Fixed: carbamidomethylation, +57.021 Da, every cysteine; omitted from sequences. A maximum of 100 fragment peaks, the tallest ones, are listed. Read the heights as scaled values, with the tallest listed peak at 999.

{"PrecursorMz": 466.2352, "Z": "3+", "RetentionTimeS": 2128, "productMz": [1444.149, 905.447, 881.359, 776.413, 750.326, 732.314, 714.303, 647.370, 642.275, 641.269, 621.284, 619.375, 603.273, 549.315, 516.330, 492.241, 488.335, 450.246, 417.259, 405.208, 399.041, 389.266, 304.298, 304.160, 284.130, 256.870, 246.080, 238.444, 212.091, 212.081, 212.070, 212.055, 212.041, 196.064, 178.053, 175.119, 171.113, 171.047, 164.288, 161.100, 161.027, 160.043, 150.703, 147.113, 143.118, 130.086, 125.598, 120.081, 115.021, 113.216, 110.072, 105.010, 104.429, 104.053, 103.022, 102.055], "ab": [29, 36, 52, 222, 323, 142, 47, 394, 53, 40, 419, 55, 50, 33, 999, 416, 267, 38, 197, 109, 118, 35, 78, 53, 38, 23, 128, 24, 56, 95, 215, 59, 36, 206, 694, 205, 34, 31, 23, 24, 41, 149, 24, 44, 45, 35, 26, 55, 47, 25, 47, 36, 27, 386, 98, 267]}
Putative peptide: RLFVMEESTER
Reliability: very strong
Modified residues: none
Calculated monoisotopic mass: 1395.6816 Da
Error: +1.5 ppm
Observed mass: 1395.684 Da
Matched peaks:
mz,ion
175.119,y1 +R
304.160,y2 +E
405.208,y3 +T
492.241,y4 +S
621.284,y5 +E
750.326,y6 +E
881.359,y7 +M
417.259,b3 +RLF
516.330,b4 +V
647.370,b5 +M
776.413,b6 +E
905.447,b7 +E
603.273,y5-H2O
732.314,y6-H2O
389.266,a3
488.335,a4
619.375,a5
102.055,imm E
104.053,imm M
120.081,imm F

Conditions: Species sampled: Homo sapiens. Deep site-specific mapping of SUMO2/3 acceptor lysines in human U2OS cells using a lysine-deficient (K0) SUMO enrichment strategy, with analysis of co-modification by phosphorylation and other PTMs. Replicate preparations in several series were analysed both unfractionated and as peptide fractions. Conditions of this sample: strain: U2OS; material: cells; method: Q Exactive HF; fraction: F2. The protease used was trypsin. Note that fragmentation was by HCD.